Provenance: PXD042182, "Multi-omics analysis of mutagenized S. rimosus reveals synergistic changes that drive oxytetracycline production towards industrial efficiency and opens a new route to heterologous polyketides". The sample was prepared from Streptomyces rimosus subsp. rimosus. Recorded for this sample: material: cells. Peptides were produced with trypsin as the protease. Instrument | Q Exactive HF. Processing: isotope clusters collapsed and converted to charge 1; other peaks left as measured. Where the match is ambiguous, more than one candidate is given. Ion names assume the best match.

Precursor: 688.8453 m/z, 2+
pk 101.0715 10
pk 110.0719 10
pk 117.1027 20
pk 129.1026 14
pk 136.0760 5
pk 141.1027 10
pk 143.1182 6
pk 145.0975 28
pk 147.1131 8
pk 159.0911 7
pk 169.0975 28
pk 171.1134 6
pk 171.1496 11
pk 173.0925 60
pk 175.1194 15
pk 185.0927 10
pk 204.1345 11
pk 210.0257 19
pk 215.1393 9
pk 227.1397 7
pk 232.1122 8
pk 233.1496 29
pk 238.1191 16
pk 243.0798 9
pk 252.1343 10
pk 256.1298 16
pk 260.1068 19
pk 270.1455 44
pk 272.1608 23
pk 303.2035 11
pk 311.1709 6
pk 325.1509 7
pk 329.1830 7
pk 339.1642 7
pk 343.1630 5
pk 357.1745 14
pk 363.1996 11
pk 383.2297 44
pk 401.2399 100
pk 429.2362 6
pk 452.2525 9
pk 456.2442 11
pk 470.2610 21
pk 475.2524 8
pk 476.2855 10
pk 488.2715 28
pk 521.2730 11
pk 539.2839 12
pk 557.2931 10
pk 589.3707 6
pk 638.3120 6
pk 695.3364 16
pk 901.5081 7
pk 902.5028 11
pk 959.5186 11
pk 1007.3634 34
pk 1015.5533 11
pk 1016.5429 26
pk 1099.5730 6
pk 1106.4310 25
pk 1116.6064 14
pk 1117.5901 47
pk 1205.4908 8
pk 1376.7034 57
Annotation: y1 +R at 175.1194, y3 +TS at 363.1996, y4 +I at 476.2855, y5 +L at 589.3707, y8 +PN[Deamidated]T at 902.5028, y9 +G at 959.5186, y10 +G at 1016.5429, y11 +T at 1117.5901, b2 +VC[Carbamidomethyl] at 260.1068, y11-18 at 1099.5730, a2 at 232.1122
Likeliest peptide: VC[Carbamidomethyl]TGGPN[Deamidated]TLITSR
ID confidence: very likely, 90%
Other candidates: none in contention
Mods: carbamidomethylation on C2 and deamidation on N7 | Elemental formula: C56H97N17O21S | Monoisotopic mass: 1375.6766 Da | Precursor mass error: -0.4 ppm | Share of listed intensity explained: 16% | Bonds covered: 8 of 12 | Stretches of unproven order: V1-C2, P6-T8, T11-S12